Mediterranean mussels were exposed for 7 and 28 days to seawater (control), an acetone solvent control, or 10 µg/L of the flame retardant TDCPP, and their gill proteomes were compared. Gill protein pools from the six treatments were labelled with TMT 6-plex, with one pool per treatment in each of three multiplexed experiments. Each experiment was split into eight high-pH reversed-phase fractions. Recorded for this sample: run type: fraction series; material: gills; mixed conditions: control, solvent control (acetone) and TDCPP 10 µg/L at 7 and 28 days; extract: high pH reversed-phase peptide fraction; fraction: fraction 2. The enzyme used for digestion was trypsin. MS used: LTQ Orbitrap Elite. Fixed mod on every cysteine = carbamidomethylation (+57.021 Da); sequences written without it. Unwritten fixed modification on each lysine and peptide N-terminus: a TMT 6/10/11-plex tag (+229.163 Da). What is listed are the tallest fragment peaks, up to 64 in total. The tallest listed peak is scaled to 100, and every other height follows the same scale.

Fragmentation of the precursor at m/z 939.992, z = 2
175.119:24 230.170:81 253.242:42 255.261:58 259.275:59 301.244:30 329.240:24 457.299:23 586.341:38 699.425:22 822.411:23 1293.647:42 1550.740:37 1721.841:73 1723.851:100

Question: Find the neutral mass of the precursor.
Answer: Applying (m/z − 1.00728) × 2 yields 1877.969 Da.

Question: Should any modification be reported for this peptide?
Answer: No, nothing to report.

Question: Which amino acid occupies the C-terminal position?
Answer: R, that is, arginine.

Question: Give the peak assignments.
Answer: 175.12 is y1; 822.41 is y6; 1293.65 is y10; 1550.74 is y12; 329.24 is b1; 457.30 is b2; 586.34 is b3; 699.43 is b4; 301.24 is a1; 230.17 is tag ion

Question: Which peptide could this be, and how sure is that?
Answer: {"VQELQTENEYQLR": "almost certain, 99%"}

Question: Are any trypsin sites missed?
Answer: No missed sites.

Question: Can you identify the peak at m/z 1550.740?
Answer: That's y12 at m/z 1550.740, in other words the last 12 residues (QELQTENEYQLR), charge 1+.